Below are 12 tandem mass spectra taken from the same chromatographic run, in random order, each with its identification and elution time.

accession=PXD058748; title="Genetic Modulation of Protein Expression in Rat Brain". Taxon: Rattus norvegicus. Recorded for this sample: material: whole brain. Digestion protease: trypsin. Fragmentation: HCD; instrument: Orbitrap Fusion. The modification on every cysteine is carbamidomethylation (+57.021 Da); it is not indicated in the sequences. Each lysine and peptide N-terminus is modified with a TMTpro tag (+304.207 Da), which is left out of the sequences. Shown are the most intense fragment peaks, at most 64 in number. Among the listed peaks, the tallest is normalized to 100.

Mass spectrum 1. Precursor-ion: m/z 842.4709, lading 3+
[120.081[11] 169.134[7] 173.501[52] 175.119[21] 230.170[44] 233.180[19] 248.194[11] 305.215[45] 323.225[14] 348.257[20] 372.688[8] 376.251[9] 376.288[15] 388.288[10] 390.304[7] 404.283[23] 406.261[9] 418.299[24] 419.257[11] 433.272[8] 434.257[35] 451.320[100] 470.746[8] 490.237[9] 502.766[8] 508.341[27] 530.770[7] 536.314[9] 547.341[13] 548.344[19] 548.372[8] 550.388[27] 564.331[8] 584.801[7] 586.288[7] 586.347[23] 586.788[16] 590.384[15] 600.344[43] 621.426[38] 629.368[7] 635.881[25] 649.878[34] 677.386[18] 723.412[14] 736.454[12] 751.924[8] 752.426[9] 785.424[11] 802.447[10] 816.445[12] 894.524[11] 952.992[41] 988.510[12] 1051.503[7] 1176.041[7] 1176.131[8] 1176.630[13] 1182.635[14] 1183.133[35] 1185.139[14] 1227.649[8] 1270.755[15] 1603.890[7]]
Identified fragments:
451.320,y1
550.388,y2
621.426,y3
736.454,y4
419.257,y5++
894.524,y6
1227.649,y9
433.272,b1
536.314,b7++
600.344,b8++
649.878,b9++
723.412,b10++
751.924,b11++
816.445,b12++
952.992,b15++
988.510,b16++
629.368,b3-NH3
120.081,imm F
305.215,intact tag
752.426,b11++ isotope
Proposed peptide: QGRPTINQVFGEGTDAVK
Est. probability: 99%
tR = 61.8 min

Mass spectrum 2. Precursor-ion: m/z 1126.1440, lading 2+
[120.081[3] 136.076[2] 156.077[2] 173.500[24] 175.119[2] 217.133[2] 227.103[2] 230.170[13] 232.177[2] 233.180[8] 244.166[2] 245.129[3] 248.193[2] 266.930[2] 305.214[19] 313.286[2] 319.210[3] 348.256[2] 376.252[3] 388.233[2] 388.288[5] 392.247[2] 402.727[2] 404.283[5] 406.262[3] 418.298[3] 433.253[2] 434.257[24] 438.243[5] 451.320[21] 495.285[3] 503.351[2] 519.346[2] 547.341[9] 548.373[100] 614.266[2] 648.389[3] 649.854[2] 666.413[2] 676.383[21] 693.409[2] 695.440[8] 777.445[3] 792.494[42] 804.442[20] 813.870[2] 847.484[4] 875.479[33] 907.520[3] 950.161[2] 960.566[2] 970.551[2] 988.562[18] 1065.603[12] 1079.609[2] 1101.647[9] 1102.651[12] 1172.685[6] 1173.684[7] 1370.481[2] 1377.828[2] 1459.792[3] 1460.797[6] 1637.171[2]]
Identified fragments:
451.320,y1
548.373,y2
695.440,y3
792.494,y4
907.520,y5
1079.609,y7
434.257,b1
547.341,b2
676.383,b3
804.442,b4
875.479,b5
988.562,b6
1101.647,b7
1172.685,b8
1459.792,b11
970.551,b6-H2O
406.262,a1
519.346,a2
648.389,a3
847.484,a5
960.566,a6
217.133,internal PF-CO
245.129,internal PF
120.081,imm F
305.214,intact tag
1102.651,b7 isotope
1173.684,b8 isotope
Proposed peptide: ELEQALLATADPFPK
Est. probability: 99%
tR = 95.7 min

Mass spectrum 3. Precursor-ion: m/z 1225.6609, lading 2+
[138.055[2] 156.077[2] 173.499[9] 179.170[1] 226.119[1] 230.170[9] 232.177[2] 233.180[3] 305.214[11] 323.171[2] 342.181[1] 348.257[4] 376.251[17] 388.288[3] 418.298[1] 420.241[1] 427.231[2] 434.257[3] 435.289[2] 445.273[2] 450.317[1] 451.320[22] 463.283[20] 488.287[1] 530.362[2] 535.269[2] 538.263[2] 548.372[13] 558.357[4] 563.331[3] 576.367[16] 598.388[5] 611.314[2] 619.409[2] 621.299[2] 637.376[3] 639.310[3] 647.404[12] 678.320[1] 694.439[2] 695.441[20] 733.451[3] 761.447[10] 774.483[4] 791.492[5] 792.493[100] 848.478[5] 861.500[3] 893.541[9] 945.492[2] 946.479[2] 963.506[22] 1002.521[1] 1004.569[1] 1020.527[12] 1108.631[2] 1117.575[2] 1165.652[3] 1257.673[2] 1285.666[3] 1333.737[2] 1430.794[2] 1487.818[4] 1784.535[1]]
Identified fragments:
451.320,y1
598.388,y2
695.441,y3
792.493,y4
893.541,y5
1108.631,y7
1165.652,y8
1333.737,y10
1430.794,y11
1487.818,y12
376.251,b1
463.283,b2
576.367,b3
647.404,b4
761.447,b5
848.478,b6
963.506,b7
1020.527,b8
1117.575,b9
1285.666,b11
774.483,y4-H2O
1004.569,y6-NH3
445.273,b2-H2O
558.357,b3-H2O
945.492,b7-H2O
946.479,b7-NH3
1002.521,b8-H2O
348.257,a1
435.289,a2
548.372,a3
619.409,a4
733.451,a5
1257.673,a11
226.119,internal PAG
323.171,internal GPPA
342.181,internal PPF
538.263,internal PPAGSQ
305.214,intact tag
Proposed peptide: ASIANSDGPPAGSQTPPFK
Est. probability: 99%
tR = 54.7 min

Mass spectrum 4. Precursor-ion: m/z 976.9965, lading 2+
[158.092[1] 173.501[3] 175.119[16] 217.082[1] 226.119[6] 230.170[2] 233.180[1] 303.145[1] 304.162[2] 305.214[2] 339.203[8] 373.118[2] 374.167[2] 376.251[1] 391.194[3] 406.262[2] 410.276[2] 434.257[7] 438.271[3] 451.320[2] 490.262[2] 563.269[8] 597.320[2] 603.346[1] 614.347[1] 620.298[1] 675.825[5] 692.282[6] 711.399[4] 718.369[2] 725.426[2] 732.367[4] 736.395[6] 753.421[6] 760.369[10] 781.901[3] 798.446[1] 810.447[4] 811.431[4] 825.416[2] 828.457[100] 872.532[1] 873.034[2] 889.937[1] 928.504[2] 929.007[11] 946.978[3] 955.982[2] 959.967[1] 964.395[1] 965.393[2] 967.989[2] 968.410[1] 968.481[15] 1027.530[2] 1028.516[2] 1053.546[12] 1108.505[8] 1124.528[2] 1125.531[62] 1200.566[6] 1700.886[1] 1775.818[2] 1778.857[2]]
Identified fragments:
175.119,y1
304.162,y2
391.194,y3
490.262,y4
603.346,y5
828.457,y7
1200.566,y10
760.369,y12++
434.257,b1
597.320,b2
753.421,b3
1125.531,b6
563.269,b6++
675.825,b8++
732.367,b9++
781.901,b10++
825.416,b11++
1778.857,b12
889.937,b12++
158.092,y1-NH3
374.167,y3-NH3
810.447,y7-H2O
811.431,y7-NH3
736.395,b3-NH3
1108.505,b6-NH3
406.262,a1
725.426,a3
967.989,prec-H2O++
968.481,prec-NH3++
217.082,internal SE
226.119,internal PQ
339.203,internal PQL
373.118,internal PCD
438.271,internal PQLV
305.214,intact tag
Proposed peptide: EYRPCDPQLVSER
Est. probability: 99%
tR = 30.4 min

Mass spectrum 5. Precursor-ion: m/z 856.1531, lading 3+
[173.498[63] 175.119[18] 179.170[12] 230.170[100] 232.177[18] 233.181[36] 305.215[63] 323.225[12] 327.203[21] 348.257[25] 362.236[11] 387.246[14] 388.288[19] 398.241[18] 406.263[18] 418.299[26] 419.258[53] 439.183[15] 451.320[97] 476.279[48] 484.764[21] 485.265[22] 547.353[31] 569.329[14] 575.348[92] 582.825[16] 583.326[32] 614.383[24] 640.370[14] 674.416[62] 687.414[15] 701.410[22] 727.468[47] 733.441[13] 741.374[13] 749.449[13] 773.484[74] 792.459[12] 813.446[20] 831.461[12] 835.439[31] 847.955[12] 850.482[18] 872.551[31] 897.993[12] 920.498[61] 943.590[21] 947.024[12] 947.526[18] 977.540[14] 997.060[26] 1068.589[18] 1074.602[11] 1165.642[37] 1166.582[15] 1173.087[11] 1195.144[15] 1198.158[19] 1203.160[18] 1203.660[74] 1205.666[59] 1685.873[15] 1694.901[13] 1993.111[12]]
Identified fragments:
451.320,y1
614.383,y2
727.468,y3
1068.589,y6
1165.642,y7
583.326,y7++
1694.901,y12
847.955,y12++
947.024,y14++
1074.602,y17++
419.258,b1
476.279,b2
575.348,b3
674.416,b4
773.484,b5
872.551,b6
943.590,b7
701.410,b11++
920.498,b15++
547.353,a3
850.482,prec-NH3+++
439.183,internal PPED
305.215,intact tag
947.526,y14++ isotope
Proposed peptide: NGVVVVATSNRPPEDLYK
Est. probability: 99%
tR = 61.0 min

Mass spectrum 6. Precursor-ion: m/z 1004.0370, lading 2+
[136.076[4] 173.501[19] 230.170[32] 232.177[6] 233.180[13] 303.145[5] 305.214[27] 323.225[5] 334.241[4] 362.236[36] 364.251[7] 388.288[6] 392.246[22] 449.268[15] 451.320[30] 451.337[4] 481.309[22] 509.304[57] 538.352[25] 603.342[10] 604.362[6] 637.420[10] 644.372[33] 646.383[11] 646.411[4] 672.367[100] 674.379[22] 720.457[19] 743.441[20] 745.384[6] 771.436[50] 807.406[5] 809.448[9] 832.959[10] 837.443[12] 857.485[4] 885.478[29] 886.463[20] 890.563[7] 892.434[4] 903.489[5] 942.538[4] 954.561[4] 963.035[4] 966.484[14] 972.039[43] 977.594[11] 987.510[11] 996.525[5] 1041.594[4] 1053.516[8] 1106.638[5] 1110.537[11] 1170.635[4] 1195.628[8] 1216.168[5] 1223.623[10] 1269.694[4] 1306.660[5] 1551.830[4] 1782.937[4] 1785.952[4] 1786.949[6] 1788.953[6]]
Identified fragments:
451.320,y1
538.352,y2
637.420,y3
954.561,y6
1041.594,y7
1170.635,y8
392.246,b1
449.268,b2
603.342,b4
674.379,b5
837.443,b6
966.484,b7
1053.516,b8
1110.537,b9
1223.623,b10
720.457,y4-CH4SO
890.563,y6-CH4SO
977.594,y7-CH4SO
1106.638,y8-CH4SO
1269.694,y9-CH4SO
1551.830,y13-CH4SO
1306.660,b11-CH4SO
364.251,a1
646.383,a5
809.448,a6
1195.628,a10
972.039,prec-CH4SO++
136.076,imm Y
305.214,intact tag
Proposed peptide: SGPGAYESGIM(ox)VSK
Est. probability: 99%
tR = 47.7 min

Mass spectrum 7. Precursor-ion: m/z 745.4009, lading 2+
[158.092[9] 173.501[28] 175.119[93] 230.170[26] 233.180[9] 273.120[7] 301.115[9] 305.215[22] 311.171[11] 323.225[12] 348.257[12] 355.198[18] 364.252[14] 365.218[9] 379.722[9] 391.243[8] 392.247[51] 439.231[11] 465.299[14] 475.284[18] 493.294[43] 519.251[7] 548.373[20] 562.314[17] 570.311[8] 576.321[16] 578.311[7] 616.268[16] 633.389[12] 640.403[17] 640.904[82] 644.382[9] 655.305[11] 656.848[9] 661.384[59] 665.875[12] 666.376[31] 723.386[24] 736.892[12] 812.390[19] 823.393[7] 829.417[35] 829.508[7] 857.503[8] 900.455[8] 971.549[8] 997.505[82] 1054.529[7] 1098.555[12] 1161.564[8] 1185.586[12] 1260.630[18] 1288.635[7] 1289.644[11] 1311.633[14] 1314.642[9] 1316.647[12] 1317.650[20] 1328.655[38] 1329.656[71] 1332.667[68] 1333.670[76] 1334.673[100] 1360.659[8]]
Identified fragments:
175.119,y1
519.251,y4
829.417,y7
900.455,y8
997.505,y9
1098.555,y10
392.247,b1
493.294,b2
661.384,b4
857.503,b6
971.549,b7
158.092,y1-NH3
273.120,y2-NH3
616.268,y5-NH3
812.390,y7-NH3
475.284,b2-H2O
364.252,a1
465.299,a2
633.389,a4
829.508,a6
736.892,prec-NH3++
311.171,internal PVN
365.218,internal PAPV
439.231,internal PVNQ
655.305,internal PVNQTD
305.215,intact tag
Proposed peptide: STPAPVNQTDR
Est. probability: 99%
tR = 15.6 min

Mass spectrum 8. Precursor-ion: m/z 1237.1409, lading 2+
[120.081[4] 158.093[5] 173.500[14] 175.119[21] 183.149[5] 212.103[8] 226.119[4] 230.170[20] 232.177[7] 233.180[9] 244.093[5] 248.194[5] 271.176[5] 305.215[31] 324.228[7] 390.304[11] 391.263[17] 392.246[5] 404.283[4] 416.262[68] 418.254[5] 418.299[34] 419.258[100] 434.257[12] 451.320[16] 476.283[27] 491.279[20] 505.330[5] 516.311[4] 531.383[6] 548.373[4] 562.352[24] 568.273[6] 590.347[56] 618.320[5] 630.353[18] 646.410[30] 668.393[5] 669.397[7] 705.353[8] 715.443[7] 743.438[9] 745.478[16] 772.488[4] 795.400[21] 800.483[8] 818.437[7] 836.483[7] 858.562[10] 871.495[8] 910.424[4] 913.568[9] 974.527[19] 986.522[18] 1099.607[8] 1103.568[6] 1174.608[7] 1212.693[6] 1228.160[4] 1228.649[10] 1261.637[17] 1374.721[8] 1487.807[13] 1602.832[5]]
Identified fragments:
175.119,y1
476.283,y4
795.400,y7
910.424,y8
418.299,b1
531.383,b2
646.410,b3
745.478,b4
858.562,b5
158.093,y1-NH3
390.304,a1
120.081,imm F
305.215,intact tag
Proposed peptide: IIDVIYTNPTEDFGDSLTR
Est. probability: 99%
Likely co-fragmented peptide: NPNLQDLLSAEGVLSSDGALR, 2+, precursor 1237.16. Ions: y4 416.262, b2 516.311, y6 618.320, b3 630.353, y7 705.353, b4 743.438, y8 818.437, b5 871.495, y10 974.527, b6 986.522, b7 1099.607, y11 1103.568, y12 1174.608, b8 1212.693, y13 1261.637, y14 1374.721, y15 1487.807, y16 1602.832
tR = 94.9 min

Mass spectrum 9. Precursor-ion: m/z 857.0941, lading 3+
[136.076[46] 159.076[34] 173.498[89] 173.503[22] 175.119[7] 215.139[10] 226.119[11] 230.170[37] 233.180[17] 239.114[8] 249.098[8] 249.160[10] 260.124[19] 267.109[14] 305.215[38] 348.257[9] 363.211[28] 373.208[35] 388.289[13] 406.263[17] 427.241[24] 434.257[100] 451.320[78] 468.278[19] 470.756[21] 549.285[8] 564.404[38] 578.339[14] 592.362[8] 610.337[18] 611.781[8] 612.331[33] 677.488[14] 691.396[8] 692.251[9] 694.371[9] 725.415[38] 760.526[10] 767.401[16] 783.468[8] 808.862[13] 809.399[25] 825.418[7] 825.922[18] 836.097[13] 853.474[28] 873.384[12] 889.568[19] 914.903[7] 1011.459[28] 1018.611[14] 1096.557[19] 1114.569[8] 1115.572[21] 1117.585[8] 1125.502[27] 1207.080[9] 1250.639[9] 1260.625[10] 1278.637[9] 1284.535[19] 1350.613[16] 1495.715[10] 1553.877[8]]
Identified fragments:
451.320,y1
564.404,y2
677.488,y3
610.337,y7++
434.257,b1
694.371,b3
809.399,b4
1011.459,b6
1125.502,b7
1350.613,b9
808.862,b11++
873.384,b12++
760.526,y4-CH4SO
889.568,y5-CH4SO
468.278,y5-H2O++
1018.611,y6-CH4SO
578.339,y7-CH4SO++
406.263,a1
692.251,internal PYDSDN
136.076,imm Y
305.215,intact tag
Proposed peptide: EPYDSDNPQHEEM(ox)LLK
Est. probability: 99%
tR = 48.8 min

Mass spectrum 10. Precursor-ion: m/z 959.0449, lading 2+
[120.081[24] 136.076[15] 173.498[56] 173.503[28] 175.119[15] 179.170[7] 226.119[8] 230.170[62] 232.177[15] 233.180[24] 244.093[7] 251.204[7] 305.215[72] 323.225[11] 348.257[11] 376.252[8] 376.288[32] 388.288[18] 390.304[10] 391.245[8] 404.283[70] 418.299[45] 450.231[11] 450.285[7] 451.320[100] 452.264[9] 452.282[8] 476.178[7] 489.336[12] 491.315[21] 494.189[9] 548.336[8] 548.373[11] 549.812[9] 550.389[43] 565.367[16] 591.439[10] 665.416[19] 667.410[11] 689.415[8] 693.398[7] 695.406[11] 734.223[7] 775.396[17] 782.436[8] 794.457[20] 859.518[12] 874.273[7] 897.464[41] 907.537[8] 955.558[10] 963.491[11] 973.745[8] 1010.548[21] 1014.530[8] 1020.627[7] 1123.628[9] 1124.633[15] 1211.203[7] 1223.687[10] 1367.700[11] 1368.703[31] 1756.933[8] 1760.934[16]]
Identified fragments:
451.320,y1
550.389,y2
665.416,y3
794.457,y4
907.537,y5
1020.627,y6
404.283,b1
491.315,b2
548.336,b3
695.406,b4
782.436,b5
897.464,b6
1010.548,b7
1123.628,b8
1367.700,b10
376.288,a1
667.410,a4
120.081,imm F
305.215,intact tag
Proposed peptide: VSGFSDLIEDVK
Est. probability: 99%
tR = 93.1 min

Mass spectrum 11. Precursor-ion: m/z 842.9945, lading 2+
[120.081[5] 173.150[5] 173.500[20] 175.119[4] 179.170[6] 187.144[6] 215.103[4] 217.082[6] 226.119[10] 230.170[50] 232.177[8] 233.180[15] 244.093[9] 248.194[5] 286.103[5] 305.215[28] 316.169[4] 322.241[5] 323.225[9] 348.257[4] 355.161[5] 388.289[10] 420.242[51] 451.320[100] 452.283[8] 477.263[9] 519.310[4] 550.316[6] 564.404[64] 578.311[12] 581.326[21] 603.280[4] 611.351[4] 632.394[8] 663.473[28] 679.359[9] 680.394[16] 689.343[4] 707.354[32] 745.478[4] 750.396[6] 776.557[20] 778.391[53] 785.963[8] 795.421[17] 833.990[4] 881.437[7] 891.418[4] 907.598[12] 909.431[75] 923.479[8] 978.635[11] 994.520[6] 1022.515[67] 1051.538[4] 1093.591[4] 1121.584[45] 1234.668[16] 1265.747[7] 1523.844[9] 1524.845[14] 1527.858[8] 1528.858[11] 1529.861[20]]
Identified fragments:
451.320,y1
564.404,y2
663.473,y3
776.557,y4
907.598,y5
978.635,y6
1265.747,y9
420.242,b1
477.263,b2
578.311,b3
707.354,b4
778.391,b5
909.431,b6
1022.515,b7
1121.584,b8
1234.668,b9
689.343,b4-H2O
891.418,b6-H2O
550.316,a3
679.359,a4
750.396,a5
881.437,a6
994.520,a7
1093.591,a8
833.990,prec-H2O++
316.169,internal AML
305.215,intact tag
Proposed peptide: DGTEAMLVLK
Est. probability: 99%
tR = 75.6 min

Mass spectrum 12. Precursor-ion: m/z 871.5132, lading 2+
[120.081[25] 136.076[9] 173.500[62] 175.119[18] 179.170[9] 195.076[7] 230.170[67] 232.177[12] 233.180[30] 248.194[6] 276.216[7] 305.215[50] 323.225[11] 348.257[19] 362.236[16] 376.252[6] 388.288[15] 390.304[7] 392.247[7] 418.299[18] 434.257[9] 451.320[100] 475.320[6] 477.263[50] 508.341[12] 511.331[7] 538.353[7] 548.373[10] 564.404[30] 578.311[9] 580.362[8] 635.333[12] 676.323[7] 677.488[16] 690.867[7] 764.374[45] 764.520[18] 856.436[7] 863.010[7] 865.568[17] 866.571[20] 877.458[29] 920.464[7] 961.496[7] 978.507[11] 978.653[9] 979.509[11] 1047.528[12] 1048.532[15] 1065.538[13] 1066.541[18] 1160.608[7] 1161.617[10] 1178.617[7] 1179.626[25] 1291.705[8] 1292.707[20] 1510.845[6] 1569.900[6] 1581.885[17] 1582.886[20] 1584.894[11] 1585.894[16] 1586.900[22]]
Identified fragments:
451.320,y1
564.404,y2
677.488,y3
764.520,y4
865.568,y5
978.653,y6
362.236,b1
477.263,b2
578.311,b3
635.333,b4
764.374,b5
877.458,b6
978.507,b7
1065.538,b8
1178.617,b9
1291.705,b10
1047.528,b8-H2O
1160.608,b9-H2O
305.215,intact tag
979.509,b7 isotope
1048.532,b8-H2O isotope
Proposed peptide: GDTGEITSLLK
Est. probability: 99%
tR = 79.5 min